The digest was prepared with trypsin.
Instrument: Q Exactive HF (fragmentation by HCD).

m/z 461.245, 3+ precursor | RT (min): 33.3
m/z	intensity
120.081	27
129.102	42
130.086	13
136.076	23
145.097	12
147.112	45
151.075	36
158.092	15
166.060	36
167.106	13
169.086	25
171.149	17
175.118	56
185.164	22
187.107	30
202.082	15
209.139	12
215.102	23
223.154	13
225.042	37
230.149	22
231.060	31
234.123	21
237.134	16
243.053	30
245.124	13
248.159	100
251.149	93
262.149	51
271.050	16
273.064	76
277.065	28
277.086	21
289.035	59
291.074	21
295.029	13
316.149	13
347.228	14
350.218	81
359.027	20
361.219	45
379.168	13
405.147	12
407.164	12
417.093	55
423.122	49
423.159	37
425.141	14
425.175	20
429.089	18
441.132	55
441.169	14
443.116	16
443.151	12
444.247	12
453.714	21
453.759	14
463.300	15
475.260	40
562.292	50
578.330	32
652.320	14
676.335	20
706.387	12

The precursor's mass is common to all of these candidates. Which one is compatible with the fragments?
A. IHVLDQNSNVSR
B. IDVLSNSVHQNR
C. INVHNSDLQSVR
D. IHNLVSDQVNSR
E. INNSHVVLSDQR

A, IHVLDQNSNVSR. Matched ions (b and y): 11 for A, 1 for B, 2 for C, 4 for D and 1 for E.

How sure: 99%
What each peak is: 175.118 (y1+), 262.149 (y2+), 361.219 (y3+), 475.260 (y4+), 562.292 (y5+), 676.335 (y6+), 251.149 (b2+), 350.218 (b3+), 463.300 (b4+), 578.330 (b5+), 706.387 (b6+), 158.092 (y1-NH3+), 245.124 (y2-NH3+), 223.154 (a2+)